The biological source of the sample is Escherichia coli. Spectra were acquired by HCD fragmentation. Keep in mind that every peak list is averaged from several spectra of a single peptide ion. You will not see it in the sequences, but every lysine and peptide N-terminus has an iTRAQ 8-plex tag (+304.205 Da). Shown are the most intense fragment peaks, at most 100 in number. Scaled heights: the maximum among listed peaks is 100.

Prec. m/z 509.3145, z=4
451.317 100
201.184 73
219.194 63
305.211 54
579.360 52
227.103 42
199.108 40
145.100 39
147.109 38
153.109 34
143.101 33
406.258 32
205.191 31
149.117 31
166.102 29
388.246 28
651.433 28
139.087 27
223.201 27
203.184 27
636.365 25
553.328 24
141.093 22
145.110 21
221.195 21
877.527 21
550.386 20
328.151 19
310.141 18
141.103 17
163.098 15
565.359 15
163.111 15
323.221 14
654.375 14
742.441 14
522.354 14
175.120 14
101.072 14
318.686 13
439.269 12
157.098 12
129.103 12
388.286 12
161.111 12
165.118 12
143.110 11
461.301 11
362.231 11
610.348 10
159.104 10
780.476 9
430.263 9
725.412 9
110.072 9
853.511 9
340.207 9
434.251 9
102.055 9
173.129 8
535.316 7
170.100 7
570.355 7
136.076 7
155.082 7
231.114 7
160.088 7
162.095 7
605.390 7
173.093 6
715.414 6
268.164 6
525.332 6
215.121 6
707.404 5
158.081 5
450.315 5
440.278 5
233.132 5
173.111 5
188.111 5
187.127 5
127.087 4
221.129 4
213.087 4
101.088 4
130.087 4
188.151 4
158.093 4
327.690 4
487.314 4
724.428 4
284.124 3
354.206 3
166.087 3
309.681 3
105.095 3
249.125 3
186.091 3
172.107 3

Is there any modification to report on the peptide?
No, none to report.

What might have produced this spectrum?
  TFTAKPETVK, 0.99

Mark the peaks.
[(102.055, "immonium E"), (305.211, "cleaved tag"), (310.141, "int. PET-H2O"), (328.151, "int. PET"), (406.258, "b1"), (430.263, "y5-H2O²⁺"), (439.269, "y5²⁺"), (451.317, "y1"), (525.332, "a2"), (535.316, "b2-H2O"), (550.386, "y2"), (553.328, "b2"), (570.355, "b5-H2O²⁺"), (579.360, "b5²⁺"), (605.390, "int. TAK"), (636.365, "b3-H2O"), (651.433, "y3"), (654.375, "b3"), (707.404, "b4-H2O"), (725.412, "b4"), (780.476, "y4"), (877.527, "y5")]

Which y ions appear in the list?
y1, y2, y3, y4 and y5.

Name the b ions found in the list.
b1, b2, b3, b4 and b5.

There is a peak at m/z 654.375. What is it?
m/z 654.375 represents b3, namely the first 3 residues (TFT), charge 1+.